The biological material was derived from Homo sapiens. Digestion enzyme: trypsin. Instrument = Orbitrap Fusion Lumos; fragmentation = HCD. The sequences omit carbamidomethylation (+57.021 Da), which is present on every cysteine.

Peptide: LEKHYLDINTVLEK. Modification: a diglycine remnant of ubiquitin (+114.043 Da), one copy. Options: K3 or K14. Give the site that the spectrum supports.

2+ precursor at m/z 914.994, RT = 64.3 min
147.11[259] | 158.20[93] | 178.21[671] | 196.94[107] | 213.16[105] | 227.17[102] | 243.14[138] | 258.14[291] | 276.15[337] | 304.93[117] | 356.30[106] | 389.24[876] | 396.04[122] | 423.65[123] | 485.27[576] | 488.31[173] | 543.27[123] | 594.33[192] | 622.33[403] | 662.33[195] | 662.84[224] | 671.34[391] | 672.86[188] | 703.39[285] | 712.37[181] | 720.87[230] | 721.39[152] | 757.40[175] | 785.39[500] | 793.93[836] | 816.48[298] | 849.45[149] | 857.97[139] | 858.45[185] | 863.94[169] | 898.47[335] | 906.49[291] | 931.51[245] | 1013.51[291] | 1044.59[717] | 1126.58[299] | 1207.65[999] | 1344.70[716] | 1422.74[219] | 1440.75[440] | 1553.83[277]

The site is K3: LEK(+114.04)HYLDINTVLEK. y3 at 389.24, y9 at 1044.59 and y10 at 1207.65: consistent with K3, not with K14.

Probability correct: 99%
Ions assigned: 147.11 = y1, 276.15 = y2, 389.24 = y3, 488.31 = y4, 703.39 = y6, 816.48 = y7, 931.51 = y8, 1044.59 = y9, 1207.65 = y10, 1344.70 = y11, 672.86 = y11 2+, 793.93 = y12 2+, 858.45 = y13 2+, 243.14 = b2, 485.27 = b3, 622.33 = b4, 785.39 = b5, 898.47 = b6, 1013.51 = b7, 1126.58 = b8, 671.34 = b10 2+, 1440.75 = b11, 720.87 = b11 2+, 1553.83 = b12, 258.14 = y2-H2O, 849.45 = y13-H2O 2+, 662.33 = b10-H2O 2+, 1422.74 = b11-H2O, 712.37 = b11-NH3 2+, 594.33 = a4, 757.40 = a5, 213.16 = int(VL), 662.84 = b10-H2O 2+ 13C